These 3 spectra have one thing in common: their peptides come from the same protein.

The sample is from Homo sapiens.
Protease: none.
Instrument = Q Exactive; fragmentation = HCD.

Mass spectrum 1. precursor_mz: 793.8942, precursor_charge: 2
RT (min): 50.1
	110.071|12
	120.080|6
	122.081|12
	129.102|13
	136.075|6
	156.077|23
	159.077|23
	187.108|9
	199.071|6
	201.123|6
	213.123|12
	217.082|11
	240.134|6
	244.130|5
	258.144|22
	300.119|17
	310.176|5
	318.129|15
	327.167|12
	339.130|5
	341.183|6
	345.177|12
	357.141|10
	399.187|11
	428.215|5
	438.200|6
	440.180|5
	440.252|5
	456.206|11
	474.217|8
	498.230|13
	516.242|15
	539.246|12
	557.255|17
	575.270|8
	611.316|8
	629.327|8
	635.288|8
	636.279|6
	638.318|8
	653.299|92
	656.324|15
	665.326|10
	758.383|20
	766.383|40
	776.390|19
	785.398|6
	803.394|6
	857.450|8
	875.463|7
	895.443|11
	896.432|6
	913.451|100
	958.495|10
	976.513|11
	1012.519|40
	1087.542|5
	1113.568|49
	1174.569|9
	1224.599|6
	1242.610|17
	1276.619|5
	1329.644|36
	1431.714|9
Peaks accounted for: 156.08 y1 +H; 653.30 y5; 766.38 y6 +L; 913.45 y7 +F; 1012.52 y8 +V; 1113.57 y9 +T; 1242.61 y10 +E; 1329.64 y11 +S; 665.33 y11++; 159.08 b2 +TG; 258.14 b3 +V; 345.18 b4 +S; 474.22 b5 +E; 575.27 b6 +T; 1431.71 b13; 635.29 y5-H2O; 636.28 y5-NH3; 895.44 y7-H2O; 896.43 y7-NH3; 1224.60 y10-H2O; 240.13 b3-H2O; 327.17 b4-H2O; 456.21 b5-H2O; 557.26 b6-H2O; 656.32 b7-H2O; 803.39 b8-H2O; 187.11 VS internal; 199.07 SE-H2O internal; 201.12 TV internal; 217.08 SE internal; 244.13 GVS internal; 300.12 SET-H2O internal; 318.13 SET internal; 498.23 PRED internal; 110.07 imm(H); 120.08 imm(F)
Proposed peptide: TGVSETVFLPREDH
Est. probability: 0.99

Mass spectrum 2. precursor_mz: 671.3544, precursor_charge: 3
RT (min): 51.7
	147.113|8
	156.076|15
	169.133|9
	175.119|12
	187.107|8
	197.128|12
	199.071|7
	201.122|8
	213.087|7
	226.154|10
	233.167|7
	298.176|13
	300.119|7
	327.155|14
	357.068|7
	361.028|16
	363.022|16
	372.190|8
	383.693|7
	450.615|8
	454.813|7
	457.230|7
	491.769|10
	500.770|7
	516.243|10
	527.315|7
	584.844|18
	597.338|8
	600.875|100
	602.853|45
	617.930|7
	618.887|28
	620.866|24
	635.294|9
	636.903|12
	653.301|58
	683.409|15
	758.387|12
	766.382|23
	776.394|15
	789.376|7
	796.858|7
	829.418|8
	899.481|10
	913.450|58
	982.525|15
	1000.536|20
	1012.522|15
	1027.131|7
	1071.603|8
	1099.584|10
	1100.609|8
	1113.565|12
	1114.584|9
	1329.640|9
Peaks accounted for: 156.08 y1 +H; 653.30 y5; 327.16 y5++; 766.38 y6 +L; 383.69 y6++; 913.45 y7 +F; 457.23 y7++; 1012.52 y8 +V; 1113.57 y9 +T; 1329.64 y11 +SE; 226.15 b2 +KP; 527.32 b5 +VTT; 683.41 b7 +GV; 899.48 b9 +SE; 1000.54 b10 +T; 500.77 b10++; 1099.58 b11 +V; 635.29 y5-H2O; 982.53 b10-H2O; 491.77 b10-H2O++; 1071.60 a11; 169.13 PV-CO internal; 187.11 VS internal; 197.13 PV internal; 201.12 VT internal; 298.18 PVT internal
Proposed peptide: KPVTTGVSETVFLPREDH
Est. probability: 0.99

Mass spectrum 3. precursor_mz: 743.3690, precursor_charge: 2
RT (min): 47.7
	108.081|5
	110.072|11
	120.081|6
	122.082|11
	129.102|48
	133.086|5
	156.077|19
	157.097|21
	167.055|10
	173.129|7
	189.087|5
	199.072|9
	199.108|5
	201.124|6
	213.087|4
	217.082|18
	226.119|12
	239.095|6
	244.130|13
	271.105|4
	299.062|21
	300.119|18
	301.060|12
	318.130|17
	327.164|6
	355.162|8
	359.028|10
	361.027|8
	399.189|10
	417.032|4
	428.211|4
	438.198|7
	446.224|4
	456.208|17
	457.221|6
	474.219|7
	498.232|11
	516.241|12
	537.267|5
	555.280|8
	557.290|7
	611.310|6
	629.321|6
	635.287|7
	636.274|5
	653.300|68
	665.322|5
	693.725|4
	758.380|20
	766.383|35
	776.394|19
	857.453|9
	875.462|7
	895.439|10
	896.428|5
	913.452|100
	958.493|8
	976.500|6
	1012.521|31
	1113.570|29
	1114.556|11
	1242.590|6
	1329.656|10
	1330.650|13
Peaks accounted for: 156.08 y1 +H; 271.11 y2 +D; 653.30 y5 +PRE; 766.38 y6 +L; 913.45 y7 +F; 1012.52 y8 +V; 1113.57 y9 +T; 557.29 y9++; 665.32 y11++ +SE; 157.10 b2 +GV; 244.13 b3 +S; 474.22 b5 +ET; 635.29 y5-H2O; 636.27 y5-NH3; 895.44 y7-H2O; 896.43 y7-NH3; 226.12 b3-H2O; 355.16 b4-H2O; 456.21 b5-H2O; 555.28 b6-H2O; 129.10 a2; 446.22 a5; 173.13 TV-CO internal; 189.09 SE-CO internal; 199.07 SE-H2O internal; 201.12 TV internal; 217.08 SE internal; 300.12 SET-H2O internal; 318.13 SET internal; 498.23 PRED internal; 110.07 imm(H); 120.08 imm(F)
Proposed peptide: GVSETVFLPREDH
Est. probability: 0.99

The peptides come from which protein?
HLA class II histocompatibility antigen, DR alpha chain (HLA-DRA, P01903).

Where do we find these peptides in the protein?
KPVTTGVSETVFLPREDH (151-168), TGVSETVFLPREDH (155-168), GVSETVFLPREDH (156-168).

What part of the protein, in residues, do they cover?
18 of 254 residues, which is 7%.